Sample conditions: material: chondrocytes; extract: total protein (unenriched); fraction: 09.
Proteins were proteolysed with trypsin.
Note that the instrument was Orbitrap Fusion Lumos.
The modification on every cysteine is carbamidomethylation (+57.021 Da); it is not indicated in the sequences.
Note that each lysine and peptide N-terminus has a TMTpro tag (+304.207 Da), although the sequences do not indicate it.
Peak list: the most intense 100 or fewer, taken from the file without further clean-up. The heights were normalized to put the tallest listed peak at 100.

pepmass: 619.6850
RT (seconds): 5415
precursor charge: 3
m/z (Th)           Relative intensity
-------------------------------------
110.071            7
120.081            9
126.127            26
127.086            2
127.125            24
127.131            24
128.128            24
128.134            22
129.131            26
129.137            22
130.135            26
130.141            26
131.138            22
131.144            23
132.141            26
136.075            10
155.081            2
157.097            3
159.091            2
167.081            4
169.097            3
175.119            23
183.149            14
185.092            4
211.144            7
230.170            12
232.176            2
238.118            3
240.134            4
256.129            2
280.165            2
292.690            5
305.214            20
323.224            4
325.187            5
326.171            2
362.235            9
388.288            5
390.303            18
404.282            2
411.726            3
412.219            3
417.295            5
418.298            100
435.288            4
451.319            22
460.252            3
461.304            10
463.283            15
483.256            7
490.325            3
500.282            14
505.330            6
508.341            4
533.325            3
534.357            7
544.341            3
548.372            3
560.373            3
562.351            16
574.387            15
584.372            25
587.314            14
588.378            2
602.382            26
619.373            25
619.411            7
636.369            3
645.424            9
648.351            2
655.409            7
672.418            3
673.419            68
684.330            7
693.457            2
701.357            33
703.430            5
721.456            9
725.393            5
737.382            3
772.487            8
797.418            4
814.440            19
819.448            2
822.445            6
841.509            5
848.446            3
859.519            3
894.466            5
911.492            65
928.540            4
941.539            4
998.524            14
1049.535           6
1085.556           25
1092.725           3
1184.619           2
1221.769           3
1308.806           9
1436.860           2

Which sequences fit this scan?
IPSAVSSPLNSPLDR - firm

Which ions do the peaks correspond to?
reporter ion	126.127
reporter ion	127.125
reporter ion	127.131
reporter ion	128.128
reporter ion	128.134
reporter ion	129.131
reporter ion	129.137
reporter ion	130.135
reporter ion	130.141
reporter ion	131.138
reporter ion	131.144
reporter ion	132.141
int(PS-CO)	157.097
int(PS-H2O)	167.081
y1+	175.119
int(PL-CO)	183.149
int(PS)	185.092
int(PL)	211.144
int(PSA-H2O)	238.118
int(PSA)	256.129
whole tag	305.214
int(PLN)	325.187
int(PLD)	326.171
a1+	390.303
int(SPLN)	412.219
b1+	418.298
y4-NH3+	483.256
y4+	500.282
a3+	574.387
b3-H2O+	584.372
y5+	587.314
b3+	602.382
a4+	645.424
b4-H2O+	655.409
b4+	673.419
y6-NH3+	684.330
y6+	701.357
b5+	772.487
y7-NH3+	797.418
y7+	814.440
b6-H2O+	841.509
b6+	859.519
y8-NH3+	894.466
y8+	911.492
b7-H2O+	928.540
y9+	998.524
y10+	1085.556
y11+	1184.619
Probably co-isolated: GVLFYGPPGCGK (3+), giving y1+ 451.319, b2+ 461.304, y2+ 508.341, b4+ 721.456, y4+ 725.393, y5+ 822.445, b6+ 941.539